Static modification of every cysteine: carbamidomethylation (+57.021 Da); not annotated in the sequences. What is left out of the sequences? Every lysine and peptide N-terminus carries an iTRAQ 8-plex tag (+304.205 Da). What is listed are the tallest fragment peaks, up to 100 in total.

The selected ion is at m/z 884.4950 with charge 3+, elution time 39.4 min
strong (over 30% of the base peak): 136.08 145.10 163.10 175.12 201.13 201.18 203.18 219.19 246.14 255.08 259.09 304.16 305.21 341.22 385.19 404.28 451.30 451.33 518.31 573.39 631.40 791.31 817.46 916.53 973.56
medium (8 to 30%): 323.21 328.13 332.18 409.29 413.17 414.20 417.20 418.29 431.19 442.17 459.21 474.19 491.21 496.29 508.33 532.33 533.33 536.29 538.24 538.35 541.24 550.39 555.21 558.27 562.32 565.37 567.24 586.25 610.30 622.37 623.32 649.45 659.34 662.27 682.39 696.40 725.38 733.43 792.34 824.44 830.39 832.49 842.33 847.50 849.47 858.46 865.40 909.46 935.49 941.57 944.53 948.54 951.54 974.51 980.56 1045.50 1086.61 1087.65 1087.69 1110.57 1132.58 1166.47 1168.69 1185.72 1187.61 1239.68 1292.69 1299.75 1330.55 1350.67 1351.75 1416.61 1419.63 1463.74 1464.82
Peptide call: VNLADVGIVGGLSDGSDEVVK [very strong, 99%]
Bonds covered: 11 of 20
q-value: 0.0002
Measured neutral mass: 2650.463 Da
Explained peaks:
305.21,tag ion
404.28,b1
451.33,y1
550.39,y2
631.40,b3
649.45,y3
725.38,y12-NH3^2+
817.46,b5
916.53,b6
973.56,b7
980.56,y6
1168.69,b9-NH3
1185.72,b9
1299.75,b11

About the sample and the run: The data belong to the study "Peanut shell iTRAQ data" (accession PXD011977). Taxon: Arachis hypogaea. The sample: run type: fraction series; material: shell; extract: high-pH reversed-phase peptide fraction; itraq channels: mixed treatment conditions. The peptides come from proteins digested with trypsin. The measurements were made on TripleTOF 5600.